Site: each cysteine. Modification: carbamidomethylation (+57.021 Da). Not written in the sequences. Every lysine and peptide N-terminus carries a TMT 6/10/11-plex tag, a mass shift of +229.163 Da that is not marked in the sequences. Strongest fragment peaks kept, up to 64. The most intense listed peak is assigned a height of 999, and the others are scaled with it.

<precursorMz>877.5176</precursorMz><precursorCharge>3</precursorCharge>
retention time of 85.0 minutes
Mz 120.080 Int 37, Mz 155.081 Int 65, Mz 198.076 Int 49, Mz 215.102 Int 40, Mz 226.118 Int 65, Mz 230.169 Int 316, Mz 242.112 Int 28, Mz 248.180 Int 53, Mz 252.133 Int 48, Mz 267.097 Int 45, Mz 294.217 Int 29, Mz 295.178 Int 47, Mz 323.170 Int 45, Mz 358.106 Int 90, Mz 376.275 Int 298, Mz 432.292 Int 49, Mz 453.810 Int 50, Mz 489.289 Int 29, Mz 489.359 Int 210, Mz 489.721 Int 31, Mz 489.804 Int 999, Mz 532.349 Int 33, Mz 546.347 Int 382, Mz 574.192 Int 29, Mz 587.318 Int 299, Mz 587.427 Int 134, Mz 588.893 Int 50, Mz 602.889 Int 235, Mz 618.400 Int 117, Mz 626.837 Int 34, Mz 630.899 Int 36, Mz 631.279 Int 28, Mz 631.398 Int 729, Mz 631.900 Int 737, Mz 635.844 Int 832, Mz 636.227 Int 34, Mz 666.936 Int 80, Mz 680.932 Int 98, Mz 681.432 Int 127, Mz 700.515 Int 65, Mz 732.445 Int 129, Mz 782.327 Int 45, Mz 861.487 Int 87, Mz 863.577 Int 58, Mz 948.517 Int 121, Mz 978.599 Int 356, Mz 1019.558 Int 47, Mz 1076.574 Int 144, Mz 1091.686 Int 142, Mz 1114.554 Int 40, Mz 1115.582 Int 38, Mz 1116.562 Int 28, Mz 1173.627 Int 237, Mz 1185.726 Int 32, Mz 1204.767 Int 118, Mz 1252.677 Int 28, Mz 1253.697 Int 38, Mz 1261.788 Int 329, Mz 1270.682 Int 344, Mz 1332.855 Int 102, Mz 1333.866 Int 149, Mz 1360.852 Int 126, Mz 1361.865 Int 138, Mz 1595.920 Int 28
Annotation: [(155.081, "internal PG"), (226.118, "internal PGA"), (230.169, "whole tag"), (252.133, "internal PPG"), (294.217, "b1^2"), (323.170, "internal PPGA"), (376.275, "y1"), (432.292, "b3^2"), (489.359, "y2"), (489.804, "b4^2"), (546.347, "b5^2"), (587.318, "y9^2"), (587.427, "b1"), (602.889, "b6^2"), (618.400, "y3"), (626.837, "y10-H2O^2"), (631.398, "b7^2"), (631.900, "b7^2 iso1"), (635.844, "y10^2"), (680.932, "b8^2"), (681.432, "b8^2 iso1"), (700.515, "b2"), (732.445, "y4"), (861.487, "y5"), (863.577, "b3"), (948.517, "y6"), (978.599, "b4"), (1019.558, "y7"), (1076.574, "y8"), (1091.686, "b5"), (1173.627, "y9"), (1204.767, "b6"), (1252.677, "y10-H2O"), (1261.788, "b7"), (1270.682, "y10"), (1332.855, "a8"), (1333.866, "a8 iso1"), (1360.852, "b8"), (1361.865, "b8 iso1")]
Best candidate: KLYDILGVPPGASENELK
Probability: 0.99
PTMs: only the fixed ones
Elemental formula: C112[13C]12H203N24[15N]3O34
Calculated mass: 2629.5299 Da
Share of listed intensity explained: 89%
Cleavages seen: 17 of 17
Observed mass: 2629.531 Da

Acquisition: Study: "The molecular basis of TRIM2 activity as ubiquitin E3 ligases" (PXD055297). Species listed for the study: Homo sapiens and Mus musculus. Sample conditions: method: TMT isobaric labelling, high pH reversed-phase fractionation, nanoLC-MS/MS DDA; fraction: fraction 7. Digestion enzyme: trypsin. Ion dissociation was performed by HCD.